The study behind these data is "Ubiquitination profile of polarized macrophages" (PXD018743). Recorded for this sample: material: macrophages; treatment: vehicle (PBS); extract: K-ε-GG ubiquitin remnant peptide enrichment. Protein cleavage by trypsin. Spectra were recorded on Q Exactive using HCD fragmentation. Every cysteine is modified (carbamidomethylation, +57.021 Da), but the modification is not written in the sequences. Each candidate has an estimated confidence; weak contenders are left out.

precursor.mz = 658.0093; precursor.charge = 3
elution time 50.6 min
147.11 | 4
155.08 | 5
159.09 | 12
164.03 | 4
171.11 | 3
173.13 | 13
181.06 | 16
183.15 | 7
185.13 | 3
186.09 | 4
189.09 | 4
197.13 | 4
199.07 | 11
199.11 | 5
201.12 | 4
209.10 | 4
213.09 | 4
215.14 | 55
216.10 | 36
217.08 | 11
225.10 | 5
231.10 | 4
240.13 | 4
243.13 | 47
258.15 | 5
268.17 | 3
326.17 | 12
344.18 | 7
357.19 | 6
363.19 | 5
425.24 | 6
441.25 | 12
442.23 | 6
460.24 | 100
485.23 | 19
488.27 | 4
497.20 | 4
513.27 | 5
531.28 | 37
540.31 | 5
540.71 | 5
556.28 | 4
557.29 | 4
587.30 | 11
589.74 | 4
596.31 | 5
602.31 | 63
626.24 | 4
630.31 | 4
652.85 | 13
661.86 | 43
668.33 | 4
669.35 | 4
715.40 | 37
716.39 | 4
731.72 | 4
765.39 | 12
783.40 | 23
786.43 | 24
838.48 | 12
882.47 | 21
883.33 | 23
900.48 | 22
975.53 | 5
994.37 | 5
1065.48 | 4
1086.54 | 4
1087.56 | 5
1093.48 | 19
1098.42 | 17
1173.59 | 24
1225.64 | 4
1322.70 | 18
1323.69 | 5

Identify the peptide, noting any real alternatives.
IETVNK[+114.0429]SWNALAAPSEK
Confidence: 0.99

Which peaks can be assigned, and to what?
y1 147.11, Imm-W 159.09, internal TV-28 173.13, internal AL 185.13, internal NA 186.09, internal SE-28 189.09, internal SE-18 199.07, internal TV 201.12, internal ET-18 213.09, a2 215.14, internal SE 217.08, internal ET 231.10, internal AAP 240.13, b2 243.13, y2-18 258.15, b3-18 326.17, b3 344.18, internal NK[+114.0429] 357.19, y3 363.19, b4-18 425.24, y4-18 442.23, y4 460.24, y5-18 513.27, y5 531.28, b5 557.29, y11^2 587.30, y6 602.31, y7 715.40, y13^2 765.39, y8 786.43, y9-18 882.47, y9 900.48, y10 1086.54, y11 1173.59

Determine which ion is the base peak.
The ion observed at m/z 460.24 is y4. It represents the last 4 residues (PSEK), charge 1+.

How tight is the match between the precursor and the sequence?
Error in ppm: 0.0 (calculated m/z 658.0093).